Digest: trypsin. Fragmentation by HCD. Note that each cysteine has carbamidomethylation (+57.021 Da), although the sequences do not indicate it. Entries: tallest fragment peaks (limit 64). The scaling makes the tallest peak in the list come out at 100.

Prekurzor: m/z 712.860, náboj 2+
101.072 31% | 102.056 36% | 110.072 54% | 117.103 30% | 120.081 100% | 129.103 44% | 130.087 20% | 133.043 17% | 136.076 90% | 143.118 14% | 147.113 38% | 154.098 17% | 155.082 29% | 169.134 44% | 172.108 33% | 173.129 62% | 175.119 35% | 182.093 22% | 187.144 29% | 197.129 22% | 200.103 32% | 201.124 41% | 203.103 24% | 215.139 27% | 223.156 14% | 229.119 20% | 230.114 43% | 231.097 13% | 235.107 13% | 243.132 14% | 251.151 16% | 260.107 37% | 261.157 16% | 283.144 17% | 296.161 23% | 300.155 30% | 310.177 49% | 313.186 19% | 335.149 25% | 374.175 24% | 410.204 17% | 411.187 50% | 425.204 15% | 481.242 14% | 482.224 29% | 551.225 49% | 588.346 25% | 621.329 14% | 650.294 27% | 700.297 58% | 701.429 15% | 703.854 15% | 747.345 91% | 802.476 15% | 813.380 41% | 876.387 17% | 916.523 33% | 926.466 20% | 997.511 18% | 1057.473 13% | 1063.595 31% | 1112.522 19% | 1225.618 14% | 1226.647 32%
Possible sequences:
#1 QALDALIGSMDYK (confidence 99%)
Matched intensity: 38%
Cleavages seen: 9 of 12
Neutral mass: 1423.705 Da
Matched peaks: 147.113: y1, 310.177: y2, 425.204: y3, 700.297: y6, 813.380: y7, 926.466: y8, 997.511: y9, 1112.522: y10, 1225.618: y11, 200.103: b2, 313.186: b3, 129.103: y1-H2O, 130.087: y1-NH3, 182.093: b2-H2O, 296.161: b3-NH3, 410.204: b4-H2O, 411.187: b4-NH3, 481.242: b5-H2O, 482.224: b5-NH3, 101.072: a1, 172.108: a2, 703.854: prec-H2O++, 300.155: internal ALD, 136.076: imm Y